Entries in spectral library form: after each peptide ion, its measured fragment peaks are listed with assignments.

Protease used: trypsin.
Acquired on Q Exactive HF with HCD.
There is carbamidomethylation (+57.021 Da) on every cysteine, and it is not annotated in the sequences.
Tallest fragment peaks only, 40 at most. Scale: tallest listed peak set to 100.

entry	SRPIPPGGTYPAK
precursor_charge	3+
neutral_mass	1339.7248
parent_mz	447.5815
Product m/z	Abund	ion
110.072	17
120.081	39
129.102	26	y(1)-H2O
130.086	14	y(1)-NH3
136.075	14	imm Y
141.102	6
143.118	6
147.113	17	y(1)
149.023	19
157.133	6
173.128	8
175.119	11
183.149	14
186.123	10
209.139	7
213.644	20
218.149	7	y(2)
219.149	27
224.528	6
227.113	8	b(2)-NH3
244.140	9	b(2)
262.139	6
262.171	15
276.168	8	b(5)^2
315.202	30	y(3)
351.174	6
363.188	6
395.708	7	y(8)^2
426.282	41	a(4)
434.223	9
444.234	9	y(9)^2
454.277	100	b(4)
458.202	6
478.265	7	y(4)
502.277	11
549.251	7
566.273	12
648.319	21
693.355	15	y(7)
790.408	26	y(8)
Reliability: confident

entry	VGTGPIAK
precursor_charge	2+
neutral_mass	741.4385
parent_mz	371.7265
Product m/z	Abund	ion
127.087	4	internal GP-CO
128.082	7
129.102	29	a(2)
130.086	10	y(1)-NH3
147.113	13	y(1)
155.081	6	internal GP
157.097	20	b(2)
159.076	4	internal GT
183.149	12
198.087	3
200.139	4	y(2)-H2O
214.647	4	y(4)^2
218.150	24	y(2)
240.170	5
256.129	4	internal TGP
268.165	5	internal GPI
285.009	10
286.009	3
286.158	4
313.187	27	y(7)-H2O^2
339.203	4	internal GPIA
341.218	7
355.069	6
362.722	5	p-H2O^2
380.229	6
398.239	7
408.224	11
422.239	4
426.234	4
428.286	20	y(4)
440.251	4
451.266	5
469.277	6
479.261	17
485.308	27	y(5)
497.272	5
586.356	29	y(6)
607.357	4
625.366	42	y(7)-H2O
643.377	100	y(7)
Reliability: confident

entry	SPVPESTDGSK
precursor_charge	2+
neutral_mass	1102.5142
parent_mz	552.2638
Product m/z	Abund	ion
112.051	5
129.102	11	y(1)-H2O
130.086	6	y(1)-NH3
136.062	7
136.076	4
147.113	16	y(1)
152.057	6
157.097	41	a(2)
169.133	6	internal PV-CO
185.092	36	b(2)
187.108	7
197.129	6	internal PV
199.108	4	internal PE-CO
225.279	4
227.102	16	internal PE
234.145	5	y(2)
235.106	3
242.185	5
260.196	15
265.118	10
266.150	3	b(3)-H2O
275.103	4
284.160	12	b(3)
291.165	13	y(3)
293.113	19
326.170	7	internal VPE
401.681	3	y(8)-H2O^2
406.195	7	y(4)
410.688	18	y(8)^2
507.240	7	y(5)
530.209	13	internal PESTD
534.292	19
594.273	14	y(6)
638.244	3
692.271	4
723.315	8	y(7)
799.347	4
802.357	5	y(8)-H2O
820.368	100	y(8)
919.437	10	y(9)
Reliability: confident